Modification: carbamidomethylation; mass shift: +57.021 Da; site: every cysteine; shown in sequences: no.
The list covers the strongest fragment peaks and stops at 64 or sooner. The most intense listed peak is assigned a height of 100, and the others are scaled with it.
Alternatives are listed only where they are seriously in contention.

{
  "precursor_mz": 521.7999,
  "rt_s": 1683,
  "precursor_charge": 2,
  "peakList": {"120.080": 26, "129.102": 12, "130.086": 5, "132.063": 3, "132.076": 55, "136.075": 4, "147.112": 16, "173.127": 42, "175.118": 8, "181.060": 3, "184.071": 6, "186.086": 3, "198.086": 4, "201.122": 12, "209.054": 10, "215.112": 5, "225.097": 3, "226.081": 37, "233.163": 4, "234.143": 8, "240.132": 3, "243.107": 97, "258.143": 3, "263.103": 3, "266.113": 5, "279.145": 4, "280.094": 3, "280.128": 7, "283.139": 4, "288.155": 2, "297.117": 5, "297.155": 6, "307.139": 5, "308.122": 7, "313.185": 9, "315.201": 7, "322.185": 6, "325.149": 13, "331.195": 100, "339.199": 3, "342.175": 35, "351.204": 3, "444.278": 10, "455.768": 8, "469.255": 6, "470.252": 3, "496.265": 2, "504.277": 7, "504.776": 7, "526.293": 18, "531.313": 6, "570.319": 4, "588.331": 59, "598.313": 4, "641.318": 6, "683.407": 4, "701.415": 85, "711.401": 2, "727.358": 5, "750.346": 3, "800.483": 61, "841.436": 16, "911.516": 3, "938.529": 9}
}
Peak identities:
147.11	y1
234.14	y2
331.20	y3
444.28	y4
531.31	y5
588.33	y6
701.42	y7
800.48	y8
243.11	b2
342.18	b3
129.10	y1-18
130.09	y1-17
313.19	y3-18
570.32	y6-18
683.41	y7-18
911.52	y9-17
455.77	y9-18^2
225.10	b2-18
226.08	b2-17
325.15	b3-17
215.11	a2
173.13	internal SL-28
201.12	internal SL
240.13	internal LGS-18
258.14	internal LGS
Top candidate: NQVLGSLPSK - firm
Chemical formula: C45H79N13O15
Theoretical neutral mass: 1041.5819 Da
Cleavages seen: 8 of 9
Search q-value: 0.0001
Source protein: SWI/SNF-related matrix-associated actin-dependent regulator of chromatin subfamily A containing DEAD/H box 1 homolog (smrd-1, G5EDG2)
Neutral mass: 1041.585 Da
Order not fixed by the main ion series: N1-Q2

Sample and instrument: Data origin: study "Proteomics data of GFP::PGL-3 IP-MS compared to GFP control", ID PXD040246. This sample is of Caenorhabditis elegans origin. Recorded for this sample: material: embryos; treatment: heat stress (26 °C); extract: GFP-Trap immunoprecipitation. The peptides result from digestion with trypsin. Measured on Orbitrap Exploris 480 (HCD).